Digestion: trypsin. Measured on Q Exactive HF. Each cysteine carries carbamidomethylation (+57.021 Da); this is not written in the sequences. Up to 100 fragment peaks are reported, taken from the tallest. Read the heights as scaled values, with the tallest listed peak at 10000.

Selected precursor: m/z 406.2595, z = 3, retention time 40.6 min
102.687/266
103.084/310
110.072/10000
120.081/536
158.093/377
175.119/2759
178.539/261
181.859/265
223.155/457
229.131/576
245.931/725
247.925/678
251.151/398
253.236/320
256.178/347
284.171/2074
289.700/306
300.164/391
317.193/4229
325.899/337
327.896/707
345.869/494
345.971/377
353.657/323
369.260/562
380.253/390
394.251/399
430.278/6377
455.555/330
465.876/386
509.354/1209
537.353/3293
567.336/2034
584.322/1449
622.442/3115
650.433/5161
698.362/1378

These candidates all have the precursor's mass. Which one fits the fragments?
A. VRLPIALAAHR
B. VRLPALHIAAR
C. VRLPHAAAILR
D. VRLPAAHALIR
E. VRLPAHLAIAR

Choice B (VRLPALHIAAR).

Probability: 0.99
Peak annotations: 110.072 immonium H | 120.081 b2-NH3++ | 158.093 y1-NH3 | 175.119 y1 | 223.155 internal-LH-CO | 229.131 y2-NH3 | 251.151 internal-LH | 256.178 b2 | 284.171 y5++ | 300.164 y3-NH3 | 317.193 y3 | 369.260 b3 | 394.251 b7++ | 430.278 y4 | 509.354 a5 | 537.353 b5 | 567.336 y5 | 622.442 a6 | 650.433 b6